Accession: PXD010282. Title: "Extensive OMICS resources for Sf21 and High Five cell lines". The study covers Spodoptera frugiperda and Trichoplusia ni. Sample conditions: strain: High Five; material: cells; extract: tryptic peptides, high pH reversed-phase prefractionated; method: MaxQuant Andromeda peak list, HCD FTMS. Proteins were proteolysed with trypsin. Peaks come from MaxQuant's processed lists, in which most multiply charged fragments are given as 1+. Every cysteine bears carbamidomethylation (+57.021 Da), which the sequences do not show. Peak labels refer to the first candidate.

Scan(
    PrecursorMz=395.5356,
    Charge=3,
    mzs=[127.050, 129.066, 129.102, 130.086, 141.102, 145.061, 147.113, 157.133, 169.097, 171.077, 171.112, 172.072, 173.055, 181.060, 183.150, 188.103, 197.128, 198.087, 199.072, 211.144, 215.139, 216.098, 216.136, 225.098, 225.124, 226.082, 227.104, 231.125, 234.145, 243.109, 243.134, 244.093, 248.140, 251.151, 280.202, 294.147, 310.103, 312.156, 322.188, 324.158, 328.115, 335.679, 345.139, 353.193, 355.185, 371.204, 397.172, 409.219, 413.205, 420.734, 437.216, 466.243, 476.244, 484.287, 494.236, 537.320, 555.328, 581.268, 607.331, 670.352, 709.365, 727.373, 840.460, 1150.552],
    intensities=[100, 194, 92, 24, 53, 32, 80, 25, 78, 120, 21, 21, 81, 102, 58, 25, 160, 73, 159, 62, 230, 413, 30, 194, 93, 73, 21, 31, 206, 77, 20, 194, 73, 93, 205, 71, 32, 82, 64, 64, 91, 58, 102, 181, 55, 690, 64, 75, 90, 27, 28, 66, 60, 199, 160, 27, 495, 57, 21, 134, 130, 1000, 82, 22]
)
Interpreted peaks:
y1 +K: 147.113
y2 +S: 234.145
y3 +H: 371.204
y4 +I: 484.287
y5 +A: 555.328
y6 +D: 670.352
y6++: 335.679
y7 +G: 727.373
y8 +L: 840.460
y8++: 420.734
b2 +TN: 216.098
b3 +E: 345.139
y1-H2O: 129.102
y1-NH3: 130.086
y2-H2O: 216.136
y3-H2O: 353.193
y5-H2O: 537.320
y7-H2O: 709.365
y7-H2O++: 355.185
y9-H2O++: 476.244
b2-H2O: 198.087
b2-NH3: 199.072
b3-NH3: 328.115
a2: 188.103
int GD-CO: 145.061
int LG: 171.112
int GD: 173.055
int EL-CO: 215.139
int HS: 225.098
int EL-H2O: 225.124
int NE-H2O: 226.082
int EL: 243.134
int NE: 244.093
int IH: 251.151
int AIH: 322.188
int AIHS: 409.219
int DAIH: 437.216
Sequences that fit:
#1 TNELGDAIHSK [confident]
Mods: none
Chemical formula: C49H81N15O19
Calculated mass: 1183.5833 Da
Bonds covered: 9 of 10
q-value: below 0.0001
Protein match: Ankyrin-1-like isoform X1 (LOC113497879, A0A7E5VYS0)
Precursor neutral mass: 1183.585 Da
Residues whose order the peaks leave open: T1-N2